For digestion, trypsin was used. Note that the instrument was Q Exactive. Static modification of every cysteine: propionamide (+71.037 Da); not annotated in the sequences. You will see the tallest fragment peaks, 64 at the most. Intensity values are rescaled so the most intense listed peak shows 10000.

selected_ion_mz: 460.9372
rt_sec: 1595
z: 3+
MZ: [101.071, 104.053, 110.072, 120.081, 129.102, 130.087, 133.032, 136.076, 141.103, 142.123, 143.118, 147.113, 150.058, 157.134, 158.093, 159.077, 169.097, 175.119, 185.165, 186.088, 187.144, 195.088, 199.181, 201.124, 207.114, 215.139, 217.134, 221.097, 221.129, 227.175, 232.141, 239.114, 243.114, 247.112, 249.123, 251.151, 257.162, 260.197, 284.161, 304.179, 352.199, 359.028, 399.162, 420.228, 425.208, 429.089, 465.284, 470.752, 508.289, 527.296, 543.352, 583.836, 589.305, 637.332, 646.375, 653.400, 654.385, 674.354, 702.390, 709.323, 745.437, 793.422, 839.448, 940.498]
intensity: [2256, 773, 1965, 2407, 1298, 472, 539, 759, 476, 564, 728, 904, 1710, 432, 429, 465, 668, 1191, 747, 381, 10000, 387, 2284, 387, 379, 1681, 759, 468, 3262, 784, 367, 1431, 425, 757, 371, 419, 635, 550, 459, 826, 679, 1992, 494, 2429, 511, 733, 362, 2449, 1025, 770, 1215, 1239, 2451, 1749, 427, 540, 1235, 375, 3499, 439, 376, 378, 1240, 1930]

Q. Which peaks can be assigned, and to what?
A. 175.12: y1 +R; 232.14: y2 +G; 589.31: y5 +QQT; 702.39: y6 +L; 839.45: y7 +H; 420.23: y7(2+); 940.50: y8 +T; 470.75: y8(2+); 527.30: y9(2+) +I; 583.84: y10(2+) +L; 215.14: b2 +TI; 158.09: y1-NH3; 187.14: a2; 159.08: internal TG; 199.18: internal IL-CO; 227.18: internal IL; 239.11: internal TH; 251.15: internal HL; 352.20: internal ITH; 465.28: internal LITH; 101.07: imm. Q; 110.07: imm. H

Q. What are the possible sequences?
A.
  TILITHLQQTGR [99%]

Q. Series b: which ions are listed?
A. b2.

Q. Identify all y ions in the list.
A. y1, y2, y5, y6, y7, y8, y9 and y10.